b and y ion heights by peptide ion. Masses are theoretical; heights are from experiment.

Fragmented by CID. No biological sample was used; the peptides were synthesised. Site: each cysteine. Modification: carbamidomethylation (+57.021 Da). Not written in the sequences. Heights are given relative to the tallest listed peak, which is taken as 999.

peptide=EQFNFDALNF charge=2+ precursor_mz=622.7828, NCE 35
258.108/44 (b2)
280.129/621 (y2)
393.213/178 (y3)
405.177/44 (b3)
464.250/422 (y4)
519.220/89 (b4)
579.277/843 (y5)
666.288/555 (b5)
726.346/133 (y6)
781.315/377 (b6)
840.389/89 (y7)
852.352/577 (b7)
965.436/999 (b8)
987.457/67 (y8)
1079.479/511 (b9)

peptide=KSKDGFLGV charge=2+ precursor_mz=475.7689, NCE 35
175.108/330 (y2)
216.134/140 (b2)
288.192/220 (y3)
332.177/20 (b6^2)
344.229/240 (b3)
368.205/10 (y7^2)
388.719/569 (b7^2)
411.721/100 (y8^2)
417.229/350 (b8^2)
435.260/80 (y4)
459.256/430 (b4)
492.282/140 (y5)
516.278/50 (b5)
607.309/170 (y6)
663.346/280 (b6)
735.404/170 (y7)
776.430/699 (b7)
822.436/999 (y8)
833.452/160 (b8)

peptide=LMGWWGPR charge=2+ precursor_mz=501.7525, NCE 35
245.132/170 (b2)
272.172/40 (y2)
302.153/30 (b3)
329.193/190 (y3)
379.690/10 (y6^2)
445.211/70 (y7^2)
488.233/130 (b4)
515.273/280 (y4)
674.312/100 (b5)
701.352/50 (y5)
731.333/30 (b6)
758.373/999 (y6)
889.414/50 (y7)

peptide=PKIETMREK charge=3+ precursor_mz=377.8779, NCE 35
147.113/100 (y1)
216.632/10 (y3^2)
226.155/170 (b2)
234.644/20 (b4^2)
276.155/60 (y2)
282.152/30 (y4^2)
285.168/40 (b5^2)
332.676/350 (y5^2)
339.239/110 (b3)
350.689/120 (b6^2)
397.197/80 (y6^2)
428.739/140 (b7^2)
432.257/70 (y3)
453.739/999 (y7^2)
468.282/80 (b4)
493.260/420 (b8^2)
517.787/749 (y8^2)
563.297/50 (y4)
569.329/20 (b5)
664.345/160 (y5)
793.387/60 (y6)
906.471/20 (y7)

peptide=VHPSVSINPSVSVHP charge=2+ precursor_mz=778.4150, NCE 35
237.135/180 (b2)
253.130/20 (y2)
439.230/50 (y4)
466.253/20 (b9^2)
518.775/10 (y10^2)
520.288/30 (b5)
568.309/10 (y11^2)
602.820/100 (b12^2)
607.320/60 (b6)
611.825/50 (y12^2)
625.330/20 (y6)
652.354/20 (b13^2)
660.351/739 (y13^2)
720.404/639 (b7)
722.383/170 (y7)
728.881/40 (y14^2)
834.447/100 (b8)
836.426/140 (y8)
949.510/60 (y9)
1036.542/180 (y10)
1117.600/70 (b11)
1135.611/30 (y11)
1204.632/130 (b12)
1222.643/40 (y12)
1303.700/70 (b13)
1319.695/999 (y13)

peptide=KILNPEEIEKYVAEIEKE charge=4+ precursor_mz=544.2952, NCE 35
242.186/13 (b2)
259.645/95 (y4^2)
276.155/67 (y2)
283.687/27 (b5^2)
324.166/67 (y5^2)
348.208/230 (b6^2)
355.270/81 (b3)
359.685/149 (y6^2)
398.896/40 (b10^3)
405.198/283 (y3)
409.219/40 (y7^2)
412.729/135 (b7^2)
450.910/135 (y11^3)
453.250/67 (b11^3)
469.313/283 (b4)
486.273/189 (b12^3)
490.750/27 (y8^2)
493.924/67 (y12^3)
509.952/364 (b13^3)
518.282/405 (y4)
533.793/40 (b9^2)
552.966/54 (b14^3)
554.798/40 (y9^2)
566.366/27 (b5)
569.289/203 (y14^3)
590.661/108 (b15^3)
597.840/95 (b10^2)
607.304/40 (y15^3)
619.319/162 (y10^2)
633.675/54 (b16^3)
644.998/135 (y16^3)
647.325/310 (y5)
675.861/500 (y11^2)
679.372/554 (b11^2)
682.693/54 (y17^3)
695.409/95 (b6)
718.362/203 (y6)
728.906/810 (b12^2)
740.383/999 (y12^2)
764.424/540 (b13^2)
824.451/108 (b7)
828.946/648 (b14^2)
885.488/27 (b15^2)
950.009/67 (b16^2)

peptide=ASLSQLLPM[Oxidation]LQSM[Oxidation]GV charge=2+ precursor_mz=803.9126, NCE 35
409.175/20 (y4)
600.335/60 (b6)
650.318/20 (y6)
713.419/410 (b7)
894.406/999 (y8)
957.507/10 (b9)
1007.490/150 (y9)
1070.591/20 (b10)
1120.574/20 (y10)
1198.650/30 (b11)
1248.633/30 (y11)

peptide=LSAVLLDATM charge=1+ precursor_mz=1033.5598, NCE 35
322.143/26 (y3)
371.229/38 (b4)
437.170/26 (y4)
484.313/166 (b5)
550.254/51 (y5)
597.397/307 (b6)
663.338/102 (y6)
712.424/128 (b7)
762.407/102 (y7)
783.461/819 (b8)
833.444/77 (y8)
884.509/999 (b9)
920.476/102 (y9)

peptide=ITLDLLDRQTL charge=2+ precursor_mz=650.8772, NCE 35
215.139/43 (b2)
233.150/97 (y2)
361.208/21 (y3)
443.250/97 (b4)
517.309/97 (y4)
534.806/172 (b9^2)
543.811/97 (y9^2)
556.334/107 (b5)
585.330/999 (b10^2)
594.335/21 (y10^2)
632.336/311 (y5)
669.418/75 (b6)
745.420/226 (y6)
784.445/64 (b7)
858.504/75 (y7)
940.546/129 (b8)
973.531/97 (y8)
1068.605/258 (b9)
1086.615/86 (y9)
1169.652/32 (b10)
1187.663/11 (y10)

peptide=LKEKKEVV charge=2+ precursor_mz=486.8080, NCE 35
217.155/70 (y2)
242.186/150 (b2)
314.213/10 (b5^2)
371.229/170 (b3)
378.734/30 (b6^2)
428.269/999 (b7^2)
430.266/380 (y7^2)
474.292/140 (y4)
499.324/70 (b4)
602.387/160 (y5)
627.419/70 (b5)
731.430/709 (y6)
756.461/110 (b6)
855.530/40 (b7)
859.525/30 (y7)

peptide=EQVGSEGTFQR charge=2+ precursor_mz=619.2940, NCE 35
175.119/11 (y1)
258.108/125 (b2)
303.178/148 (y2)
304.661/23 (y5^2)
357.177/79 (b3)
412.698/34 (y7^2)
414.198/23 (b4)
441.209/11 (y8^2)
450.246/397 (y3)
490.743/647 (y9^2)
501.230/45 (b5)
551.294/182 (y4)
554.773/11 (y10^2)
608.315/942 (y5)
630.273/45 (b6)
687.294/23 (b7)
737.358/477 (y6)
788.342/23 (b8)
824.390/284 (y7)
881.411/999 (y8)
935.411/11 (b9)
980.480/500 (y9)
1063.469/34 (b10)
1108.538/68 (y10)